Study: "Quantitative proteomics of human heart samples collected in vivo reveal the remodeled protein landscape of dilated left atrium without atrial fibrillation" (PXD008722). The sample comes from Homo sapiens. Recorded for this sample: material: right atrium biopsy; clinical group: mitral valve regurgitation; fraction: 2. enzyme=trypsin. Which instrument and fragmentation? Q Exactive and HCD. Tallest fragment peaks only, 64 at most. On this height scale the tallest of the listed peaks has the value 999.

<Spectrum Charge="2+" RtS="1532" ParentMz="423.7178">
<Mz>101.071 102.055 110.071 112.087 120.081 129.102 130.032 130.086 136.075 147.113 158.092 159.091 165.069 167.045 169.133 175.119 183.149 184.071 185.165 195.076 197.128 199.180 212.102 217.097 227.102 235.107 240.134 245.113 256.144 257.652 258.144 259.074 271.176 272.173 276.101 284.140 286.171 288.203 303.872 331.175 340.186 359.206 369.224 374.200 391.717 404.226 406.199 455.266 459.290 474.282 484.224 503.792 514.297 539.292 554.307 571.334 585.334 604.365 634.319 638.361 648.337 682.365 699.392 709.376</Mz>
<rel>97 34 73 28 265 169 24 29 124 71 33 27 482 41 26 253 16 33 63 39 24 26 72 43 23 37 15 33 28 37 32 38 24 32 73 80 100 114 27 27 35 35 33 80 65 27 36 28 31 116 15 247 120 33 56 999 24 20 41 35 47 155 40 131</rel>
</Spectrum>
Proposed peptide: M[Oxidation]AGPLWR
Conf.: moderate
Not ruled out: M[Oxidation]AGPWLR, very low
Assignments, taking the likeliest candidate:
ion	m/z
y1 +R	175.12
y3 +LW	474.28
y4 +P	571.33
y4 2+	286.17
y6 +AG	699.39
b3 +M[Oxidation]AG	276.10
y1-NH3	158.09
y4-NH3	554.31
y6-NH3	682.37
b3-CH4SO	212.10
precursor-CH4SO 2+	391.72
immonium R-NH3	112.09
immonium W	159.09